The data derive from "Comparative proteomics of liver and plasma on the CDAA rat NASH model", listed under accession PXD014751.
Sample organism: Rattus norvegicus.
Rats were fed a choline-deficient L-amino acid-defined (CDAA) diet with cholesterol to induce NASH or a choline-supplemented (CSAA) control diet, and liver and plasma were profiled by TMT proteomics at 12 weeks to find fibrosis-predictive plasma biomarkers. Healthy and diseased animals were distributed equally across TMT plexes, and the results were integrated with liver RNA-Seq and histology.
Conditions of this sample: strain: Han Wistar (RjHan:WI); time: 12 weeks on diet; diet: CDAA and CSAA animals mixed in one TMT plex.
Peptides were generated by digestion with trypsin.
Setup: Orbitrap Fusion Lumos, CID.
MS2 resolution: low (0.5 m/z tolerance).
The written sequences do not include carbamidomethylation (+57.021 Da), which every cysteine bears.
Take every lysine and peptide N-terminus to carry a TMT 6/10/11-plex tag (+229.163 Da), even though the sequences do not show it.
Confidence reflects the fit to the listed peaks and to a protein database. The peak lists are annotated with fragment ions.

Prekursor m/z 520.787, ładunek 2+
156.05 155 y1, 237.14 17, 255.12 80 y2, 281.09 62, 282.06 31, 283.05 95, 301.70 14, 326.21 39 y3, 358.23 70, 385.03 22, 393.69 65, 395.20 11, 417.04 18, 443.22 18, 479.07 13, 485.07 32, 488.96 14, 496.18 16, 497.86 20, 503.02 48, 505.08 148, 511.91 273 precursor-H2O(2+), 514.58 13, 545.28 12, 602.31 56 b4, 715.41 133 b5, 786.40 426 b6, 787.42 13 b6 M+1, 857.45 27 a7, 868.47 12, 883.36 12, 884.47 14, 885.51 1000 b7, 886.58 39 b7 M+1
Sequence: SNNGLAVH
ID confidence: firm
Elemental formula: C41[13C]4H74N13[15N]O14 | Theoretical neutral mass: 1039.5613 Da | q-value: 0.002 | Precursor neutral mass: 1039.559 Da | Specificity: one end was not made by the enzyme | Residues the ladder does not order: S1-G4